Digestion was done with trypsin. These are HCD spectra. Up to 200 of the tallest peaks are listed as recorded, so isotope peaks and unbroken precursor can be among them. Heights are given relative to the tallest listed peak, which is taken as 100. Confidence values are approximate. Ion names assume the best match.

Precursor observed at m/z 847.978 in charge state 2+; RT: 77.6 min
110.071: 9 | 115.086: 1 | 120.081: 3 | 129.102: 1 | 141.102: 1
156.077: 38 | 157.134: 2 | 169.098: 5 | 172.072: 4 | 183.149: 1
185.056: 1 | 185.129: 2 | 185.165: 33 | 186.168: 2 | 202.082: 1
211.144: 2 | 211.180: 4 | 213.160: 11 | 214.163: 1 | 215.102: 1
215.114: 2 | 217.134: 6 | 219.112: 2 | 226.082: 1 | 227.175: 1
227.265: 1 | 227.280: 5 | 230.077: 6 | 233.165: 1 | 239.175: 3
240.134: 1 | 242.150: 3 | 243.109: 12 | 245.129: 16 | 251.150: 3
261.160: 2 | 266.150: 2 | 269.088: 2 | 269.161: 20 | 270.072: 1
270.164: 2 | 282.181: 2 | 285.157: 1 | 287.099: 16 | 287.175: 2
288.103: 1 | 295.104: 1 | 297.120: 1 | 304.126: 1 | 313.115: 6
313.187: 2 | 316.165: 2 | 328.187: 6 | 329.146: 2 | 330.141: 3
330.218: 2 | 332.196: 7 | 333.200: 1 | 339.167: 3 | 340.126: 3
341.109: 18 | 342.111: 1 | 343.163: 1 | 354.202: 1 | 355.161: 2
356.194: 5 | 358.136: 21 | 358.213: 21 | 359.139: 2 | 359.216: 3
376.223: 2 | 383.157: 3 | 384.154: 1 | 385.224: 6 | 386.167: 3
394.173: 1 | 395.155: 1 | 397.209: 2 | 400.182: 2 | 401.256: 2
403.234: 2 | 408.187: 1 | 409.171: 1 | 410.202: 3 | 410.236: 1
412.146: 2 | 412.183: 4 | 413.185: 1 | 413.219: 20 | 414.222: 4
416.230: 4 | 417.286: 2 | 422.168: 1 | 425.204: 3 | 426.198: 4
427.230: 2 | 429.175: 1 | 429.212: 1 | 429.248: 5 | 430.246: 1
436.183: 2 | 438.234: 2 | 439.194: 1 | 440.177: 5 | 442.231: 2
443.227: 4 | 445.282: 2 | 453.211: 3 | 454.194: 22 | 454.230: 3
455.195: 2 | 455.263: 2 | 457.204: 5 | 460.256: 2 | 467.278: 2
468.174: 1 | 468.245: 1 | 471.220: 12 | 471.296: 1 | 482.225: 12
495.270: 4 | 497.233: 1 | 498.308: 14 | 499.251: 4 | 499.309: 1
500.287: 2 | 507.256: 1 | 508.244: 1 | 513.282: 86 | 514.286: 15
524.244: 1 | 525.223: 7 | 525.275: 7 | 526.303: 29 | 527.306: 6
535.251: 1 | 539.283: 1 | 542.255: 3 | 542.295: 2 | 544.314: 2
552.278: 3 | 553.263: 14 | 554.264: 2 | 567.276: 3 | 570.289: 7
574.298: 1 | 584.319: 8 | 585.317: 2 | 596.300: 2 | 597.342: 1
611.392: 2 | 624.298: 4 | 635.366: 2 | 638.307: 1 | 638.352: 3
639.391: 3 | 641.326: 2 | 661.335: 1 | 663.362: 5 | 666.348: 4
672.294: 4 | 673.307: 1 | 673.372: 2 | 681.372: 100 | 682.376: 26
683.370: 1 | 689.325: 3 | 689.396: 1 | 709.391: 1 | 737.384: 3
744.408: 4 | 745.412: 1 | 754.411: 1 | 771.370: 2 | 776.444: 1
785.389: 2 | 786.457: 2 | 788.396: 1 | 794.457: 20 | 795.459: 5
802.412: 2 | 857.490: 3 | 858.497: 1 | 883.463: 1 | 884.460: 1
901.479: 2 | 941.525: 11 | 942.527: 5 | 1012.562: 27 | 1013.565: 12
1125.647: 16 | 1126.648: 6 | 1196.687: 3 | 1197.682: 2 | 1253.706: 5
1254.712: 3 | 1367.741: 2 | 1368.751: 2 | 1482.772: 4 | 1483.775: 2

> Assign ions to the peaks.
156.08 is y1 +H, 269.16 is y2 +L, 416.23 is y3 +F, 513.28 is y4 +P, 584.32 is y5 +A, 681.37 is y6 +P, 794.46 is y7 +I, 941.53 is y8 +F, 1012.56 is y9 +A, 1125.65 is y10 +I, 1196.69 is y11 +A, 1253.71 is y12 +G, 1367.74 is y13 +N, 1482.77 is y14 +D, 213.16 is b2 +LV, 328.19 is b3 +D, 442.23 is b4 +N, 499.25 is b5 +G, 570.29 is b6 +A, 683.37 is b7 +I, 754.41 is b8 +A, 901.48 is b9 +F, 251.15 is y2-H2O, 495.27 is y4-H2O, 425.20 is b4-NH3, 482.23 is b5-NH3, 552.28 is b6-H2O, 553.26 is b6-NH3, 666.35 is b7-NH3, 737.38 is b8-NH3, 883.46 is b9-H2O, 884.46 is b9-NH3, 185.17 is a2, 542.30 is a6, 141.10 is PA-CO internal, 157.13 is AI-CO internal, 169.10 is PA internal, 172.07 is NG internal, 183.15 is IP-CO internal, 185.13 is AI internal, 202.08 is DN-CO internal, 211.14 is IP internal, 215.10 is VD internal, 217.13 is PF-CO internal, 219.11 is AF internal, 230.08 is DN internal, 233.17 is FI-CO internal, 242.15 is GAI internal, 243.11 is NGA internal, 245.13 is PF internal, 261.16 is FI internal, 266.15 is PAP internal, 282.18 is IPA internal, 287.10 is DNG internal, 313.19 is GAIA internal, 316.17 is APF internal, 329.15 is VDN internal, 332.20 is IAF internal, 356.19 is NGAI internal, 358.14 is DNGA internal, 358.21 is FIP internal, 386.17 is VDNG internal, 403.23 is AIAF internal, 413.22 is PAPF internal, 429.25 is AFIP internal, 445.28 is IAFI internal, 526.30 is PAPFL internal, 110.07 is immonium H, 120.08 is immonium F, 186.17 is a2 iso1, 214.16 is b2 iso1, 270.16 is y2 iso1, 288.10 is DNG internal iso1, 333.20 is IAF internal iso1, 359.14 is DNGA internal iso1, 359.22 is FIP internal iso1, 414.22 is PAPF internal iso1, 514.29 is y4 iso1, 527.31 is PAPFL internal iso1, 554.26 is b6-NH3 iso1, 585.32 is y5 iso1, 682.38 is y6 iso1, 795.46 is y7 iso1, 942.53 is y8 iso1, 1013.57 is y9 iso1, 1126.65 is y10 iso1, 1197.68 is y11 iso1, 1254.71 is y12 iso1, 1368.75 is y13 iso1, 1483.78 is y14 iso1

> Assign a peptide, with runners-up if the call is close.
LVDNGAIAFIPAPFLH
Probability correct: 90%

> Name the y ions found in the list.
y1, y2, y3, y4, y5, y6, y7, y8, y9, y10, y11, y12, y13 and y14.

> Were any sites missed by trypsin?
No missed cleavages.

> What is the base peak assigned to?
At m/z 681.372: y6, corresponding to the last 6 residues (PAPFLH), charge 1+.

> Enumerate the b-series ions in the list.
b2, b3, b4, b5, b6, b7, b8 and b9.